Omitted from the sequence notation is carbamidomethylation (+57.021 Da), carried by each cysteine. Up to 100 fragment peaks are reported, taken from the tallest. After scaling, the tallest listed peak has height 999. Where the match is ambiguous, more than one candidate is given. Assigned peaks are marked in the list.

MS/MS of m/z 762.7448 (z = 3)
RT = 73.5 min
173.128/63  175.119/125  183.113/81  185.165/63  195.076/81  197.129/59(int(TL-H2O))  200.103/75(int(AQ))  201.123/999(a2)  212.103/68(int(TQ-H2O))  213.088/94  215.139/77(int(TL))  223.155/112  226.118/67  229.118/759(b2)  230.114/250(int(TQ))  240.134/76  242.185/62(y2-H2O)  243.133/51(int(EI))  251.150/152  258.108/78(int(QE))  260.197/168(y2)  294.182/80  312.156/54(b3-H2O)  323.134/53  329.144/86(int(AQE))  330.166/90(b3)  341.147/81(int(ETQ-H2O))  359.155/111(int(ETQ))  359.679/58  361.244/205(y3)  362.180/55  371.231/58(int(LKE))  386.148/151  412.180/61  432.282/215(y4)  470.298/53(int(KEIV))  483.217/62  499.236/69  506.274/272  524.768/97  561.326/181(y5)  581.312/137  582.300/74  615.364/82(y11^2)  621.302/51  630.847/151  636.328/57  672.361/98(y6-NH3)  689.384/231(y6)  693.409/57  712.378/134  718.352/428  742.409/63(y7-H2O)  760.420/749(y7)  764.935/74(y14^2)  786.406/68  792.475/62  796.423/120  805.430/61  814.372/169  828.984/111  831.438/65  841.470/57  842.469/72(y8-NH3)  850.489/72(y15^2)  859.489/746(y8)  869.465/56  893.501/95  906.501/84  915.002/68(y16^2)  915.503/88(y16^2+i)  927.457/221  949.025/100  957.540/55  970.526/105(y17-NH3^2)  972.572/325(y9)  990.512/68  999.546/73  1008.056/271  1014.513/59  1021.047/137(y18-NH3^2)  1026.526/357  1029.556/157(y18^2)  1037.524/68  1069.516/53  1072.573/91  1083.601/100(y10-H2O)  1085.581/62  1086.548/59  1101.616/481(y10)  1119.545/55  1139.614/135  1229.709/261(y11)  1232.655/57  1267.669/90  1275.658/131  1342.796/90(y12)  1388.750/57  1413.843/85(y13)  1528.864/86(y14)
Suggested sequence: VETQEK[Carbamyl]DALKEIVAQEATLK (prob. 90%)
Molecular formula: C98H168N26O36
Calculated monoisotopic mass: 2285.2115 Da
Mass error: +0.5 ppm
Matched intensity: 57%
Backbone bonds with an ion: 17 of 19
Taxon: Dreissena polymorpha
Stretches of unproven order: V1-E2, L19-K20

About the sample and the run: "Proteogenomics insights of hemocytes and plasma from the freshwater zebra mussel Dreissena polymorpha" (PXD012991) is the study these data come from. organism=Dreissena polymorpha. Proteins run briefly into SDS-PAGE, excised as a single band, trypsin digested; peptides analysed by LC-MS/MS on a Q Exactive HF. The enzyme used for digestion was trypsin.